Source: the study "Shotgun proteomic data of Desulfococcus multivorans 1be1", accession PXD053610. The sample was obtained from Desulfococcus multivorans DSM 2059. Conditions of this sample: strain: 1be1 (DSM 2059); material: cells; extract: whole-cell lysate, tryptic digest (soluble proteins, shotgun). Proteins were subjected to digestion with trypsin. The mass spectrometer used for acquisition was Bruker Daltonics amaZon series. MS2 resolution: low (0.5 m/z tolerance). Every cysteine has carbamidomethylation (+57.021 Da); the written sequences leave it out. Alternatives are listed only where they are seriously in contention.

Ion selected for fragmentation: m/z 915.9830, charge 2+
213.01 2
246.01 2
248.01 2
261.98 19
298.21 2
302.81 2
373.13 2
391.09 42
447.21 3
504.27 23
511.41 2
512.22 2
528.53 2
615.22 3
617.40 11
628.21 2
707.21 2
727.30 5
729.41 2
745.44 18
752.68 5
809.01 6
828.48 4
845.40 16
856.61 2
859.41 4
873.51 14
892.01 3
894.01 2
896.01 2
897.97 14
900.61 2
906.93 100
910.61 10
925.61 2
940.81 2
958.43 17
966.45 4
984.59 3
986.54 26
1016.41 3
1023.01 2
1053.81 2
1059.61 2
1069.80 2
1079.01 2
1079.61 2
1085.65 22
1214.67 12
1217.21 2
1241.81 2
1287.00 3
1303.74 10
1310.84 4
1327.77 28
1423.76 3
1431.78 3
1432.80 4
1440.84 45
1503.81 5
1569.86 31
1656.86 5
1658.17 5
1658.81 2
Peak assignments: 261.98 [y2 +SR]; 391.09 [y3 +E]; 504.27 [y4 +I]; 617.40 [y5 +L]; 745.44 [y6 +Q]; 873.51 [y7 +Q]; 986.54 [y8 +I]; 1085.65 [y9 +V]; 1303.74 [y11 +SM]; 1431.78 [y12 +Q]; 615.22 [b6]; 845.40 [b8 +MV]; 958.43 [b9 +I]; 1214.67 [b11 +QQ]; 1327.77 [b12 +L]; 1440.84 [b13 +I]; 1569.86 [b14 +E]; 1656.86 [b15 +S]; 373.13 [y3-H2O]; 729.41 [b7-NH3]; 828.48 [b8-NH3]; 1310.84 [b12-NH3]; 1423.76 [b13-NH3]; 906.93 [precursor-H2O^2]
Top candidate: TNIAQSMVIQQLIESR [high]
Modified residues: none; Molecular formula: C77H135N23O26S; Intensity explained: 79%; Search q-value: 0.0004; Protein: PpiC-type peptidyl-prolyl cis-trans isomerase (dsmv_2225, S7TWG7); Precursor neutral mass: 1829.951 Da; Residues whose order the peaks leave open: T1-A4